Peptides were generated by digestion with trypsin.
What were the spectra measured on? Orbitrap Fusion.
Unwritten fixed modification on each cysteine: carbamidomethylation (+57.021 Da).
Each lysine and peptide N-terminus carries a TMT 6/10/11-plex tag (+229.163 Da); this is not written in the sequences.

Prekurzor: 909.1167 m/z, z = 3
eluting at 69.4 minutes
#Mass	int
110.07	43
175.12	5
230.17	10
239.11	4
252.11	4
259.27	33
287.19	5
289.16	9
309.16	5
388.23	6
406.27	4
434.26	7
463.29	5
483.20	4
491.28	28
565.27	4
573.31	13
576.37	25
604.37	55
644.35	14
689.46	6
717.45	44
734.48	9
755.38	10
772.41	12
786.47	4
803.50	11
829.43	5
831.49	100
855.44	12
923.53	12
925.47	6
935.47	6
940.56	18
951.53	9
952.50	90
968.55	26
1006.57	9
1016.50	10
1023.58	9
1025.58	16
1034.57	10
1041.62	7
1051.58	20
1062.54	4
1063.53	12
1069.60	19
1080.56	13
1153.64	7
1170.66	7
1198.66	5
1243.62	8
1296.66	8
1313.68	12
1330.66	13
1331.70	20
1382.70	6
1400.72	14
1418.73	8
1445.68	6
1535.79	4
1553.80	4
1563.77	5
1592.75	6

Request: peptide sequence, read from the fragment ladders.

Taking the precursor at m/z 909.1167 with its charge of 3+, we get a neutral mass of 2724.328 Da.

y ladder from the C-terminus, baseline water + proton = 19.018:
y1 175.12: +156.10 = R
y ion 289.16: +114.04 = maybe N, or G + G
y ion 388.23: +99.07 = V
y ion 573.31: +185.08 = a gap (could be A + N, or G + Q, in either order)
y ion 644.35: +71.04 = A
y ion 772.41: +128.06 = Q
y ion 1016.50: +244.09 = a gap (could be M(+15.99) + P, in either order)
Difference between MH+ and the last y ion: 1708.84 = unidentified residues

b series read N-terminus first; origin at a proton (1.007):
b1 287.19: +286.18 = G with the terminal +229.16
b2 434.26: +147.07 = F
b3 491.28: +57.02 = G
b4 604.37: +113.09 = L/I
b5 717.45: +113.08 = L/I
b6 831.49: +114.04 = N
b7 968.55: +137.06 = H
b8 1069.60: +101.05 = T
b10 1331.70: +262.10 = a gap (could be D + F, or M + M, in either order)
b11 1418.73: +87.03 = S

Between the cleavages of b 1418.73 and y 1016.50, by the precursor mass: 291.11 = a gap (could be Q + Y, in either order)

That gives GFGLLNHT(262.10 Da)S(291.11 Da)(244.09 Da)QA(185.08 Da)V(114.04 Da)R; these steps do not settle the rest. L stands for leucine or isoleucine, which have the same mass.

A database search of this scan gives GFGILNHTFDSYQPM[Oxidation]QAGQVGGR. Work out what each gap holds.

The gap of 262.10 is FD, calculated 262.095.
The gap of 291.11 is YQ, calculated 291.122.
The gap of 244.09 is PM[Oxidation], calculated 244.088.
The gap of 185.08 is GQ, calculated 185.080.
The gap of 114.04 is GG, calculated 114.043.
Peptide mass: 2724.328 Da (calculated).

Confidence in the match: secure, 99%
Fragment assignments:
* 175.12 = y1
* 289.16 = y3
* 388.23 = y4
* 573.31 = y6
* 644.35 = y7
* 772.41 = y8
* 1016.50 = y10
* 287.19 = b1
* 434.26 = b2
* 491.28 = b3
* 604.37 = b4
* 717.45 = b5
* 831.49 = b6
* 968.55 = b7
* 1069.60 = b8
* 1331.70 = b10
* 1418.73 = b11
* 755.38 = y8-NH3
* 855.44 = y9-CH4SO
* 952.50 = y10-CH4SO
* 1080.56 = y11-CH4SO
* 1243.62 = y12-CH4SO
* 1330.66 = y13-CH4SO
* 1445.68 = y14-CH4SO
* 1592.75 = y15-CH4SO
* 951.53 = b7-NH3
* 1051.58 = b8-H2O
* 1198.66 = b9-H2O
* 1313.68 = b10-H2O
* 1400.72 = b11-H2O
* 406.27 = a2
* 463.29 = a3
* 576.37 = a4
* 689.46 = a5
* 803.50 = a6
* 940.56 = a7
* 239.11 = int. HT
* 252.11 = int. NH
* 110.07 = immonium H
* 230.17 = cleaved tag